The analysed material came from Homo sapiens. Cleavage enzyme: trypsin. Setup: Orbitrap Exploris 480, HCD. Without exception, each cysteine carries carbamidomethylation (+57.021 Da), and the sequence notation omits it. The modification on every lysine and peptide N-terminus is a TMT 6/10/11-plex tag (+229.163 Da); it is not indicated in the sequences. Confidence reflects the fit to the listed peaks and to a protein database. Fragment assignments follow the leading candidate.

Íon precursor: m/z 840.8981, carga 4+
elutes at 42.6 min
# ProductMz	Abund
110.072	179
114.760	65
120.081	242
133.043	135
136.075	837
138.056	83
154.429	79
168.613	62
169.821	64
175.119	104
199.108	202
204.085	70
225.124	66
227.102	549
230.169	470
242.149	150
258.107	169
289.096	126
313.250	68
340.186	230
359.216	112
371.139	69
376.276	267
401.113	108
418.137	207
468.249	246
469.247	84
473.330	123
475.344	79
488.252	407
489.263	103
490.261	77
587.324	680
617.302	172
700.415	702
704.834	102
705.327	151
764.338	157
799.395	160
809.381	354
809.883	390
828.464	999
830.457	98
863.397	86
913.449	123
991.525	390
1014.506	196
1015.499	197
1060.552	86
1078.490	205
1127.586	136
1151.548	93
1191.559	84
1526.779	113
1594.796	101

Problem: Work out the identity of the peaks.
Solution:
- 133.043: Imm-C(cam)
- 136.075: Imm-Y
- 175.119: y1
- 199.108: internal PE-CO
- 227.102: internal PE
- 230.169: intact tag
- 242.149: internal LQ
- 258.107: internal QE
- 289.096: internal CQ
- 340.186: internal PEL
- 359.216: b1
- 418.137: internal CQE
- 488.252: b2
- 587.324: b3
- 617.302: y5
- 700.415: b4
- 764.338: y6
- 828.464: b5
- 863.397: y7
- 913.449: y8-CH4SO
- 991.525: b6
- 1078.490: y9
- 1151.548: b7
- 1191.559: y10

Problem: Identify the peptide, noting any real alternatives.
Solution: EEVLQYCQEMYPELQITNVM(ox)EANQR
ID confidence: high, 99%

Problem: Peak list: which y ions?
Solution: y1, y5, y6, y7, y9 and y10.

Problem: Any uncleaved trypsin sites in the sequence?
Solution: Count: 0.

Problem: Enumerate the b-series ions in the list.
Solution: b1, b2, b3, b4, b5, b6 and b7.